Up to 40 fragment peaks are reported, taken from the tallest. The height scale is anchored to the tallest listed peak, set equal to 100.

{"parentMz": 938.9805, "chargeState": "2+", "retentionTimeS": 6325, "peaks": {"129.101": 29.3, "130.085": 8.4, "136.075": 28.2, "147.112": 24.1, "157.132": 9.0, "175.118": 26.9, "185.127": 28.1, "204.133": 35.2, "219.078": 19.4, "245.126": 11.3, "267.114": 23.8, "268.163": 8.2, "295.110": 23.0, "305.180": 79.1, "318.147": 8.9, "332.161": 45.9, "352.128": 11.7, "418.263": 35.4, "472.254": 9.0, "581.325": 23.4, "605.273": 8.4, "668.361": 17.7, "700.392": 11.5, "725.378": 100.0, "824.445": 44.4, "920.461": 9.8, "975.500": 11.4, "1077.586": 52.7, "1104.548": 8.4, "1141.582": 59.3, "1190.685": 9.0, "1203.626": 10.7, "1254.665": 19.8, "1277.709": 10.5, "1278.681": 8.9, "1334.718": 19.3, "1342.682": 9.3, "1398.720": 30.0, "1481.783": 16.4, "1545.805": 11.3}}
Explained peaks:
- 147.112: y1
- 204.133: y2
- 305.180: y3
- 418.263: y4
- 581.325: y5
- 668.361: y6
- 725.378: y7
- 824.445: y8
- 1141.582: y11
- 1254.665: y12
- 1398.720: y14
- 185.127: b2
- 332.161: b3
- 129.101: y1-H2O
- 130.085: y1-NH3
- 1077.586: y11-CH4SO
- 1334.718: y14-CH4SO
- 1481.783: y15-CH4SO
- 268.163: b3-CH4SO
- 472.254: b5-CH4SO
- 605.273: b6-H2O
- 157.132: a2
- 219.078: internal AM(ox)
- 267.114: internal M(ox)F-CO
- 295.110: internal M(ox)F
- 318.147: internal IGM(ox)
- 352.128: internal M(ox)FG
- 136.075: imm Y
Putative IDs:
1. LAM(ox)FGSIGM(ox)LVGSYITGK	secure, 99%
Modifications: oxidation on M3 and oxidation on M9
Elemental formula: C84H137N19O25S2
Monoisotopic mass: 1875.9474 Da
Intensity explained: 85%
Bond coverage: 13 of 17
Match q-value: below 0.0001
Protein match: Uncharacterized protein (PANT1444_LOCUS1694, A0A7S0E1K9)
Protein's organism: Phaeocystis antarctica
Measured neutral mass: 1875.946 Da

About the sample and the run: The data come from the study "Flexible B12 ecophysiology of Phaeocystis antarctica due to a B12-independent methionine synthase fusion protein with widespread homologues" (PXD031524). The biological material was derived from Phaeocystis antarctica. Tryptic digests of culture proteins; trap and C18 reverse-phase nano-LC (140 min gradient) on a Q Exactive Orbitrap, data-dependent top-10 MS2, label-free. Proteolysis: trypsin. The data come from Q Exactive.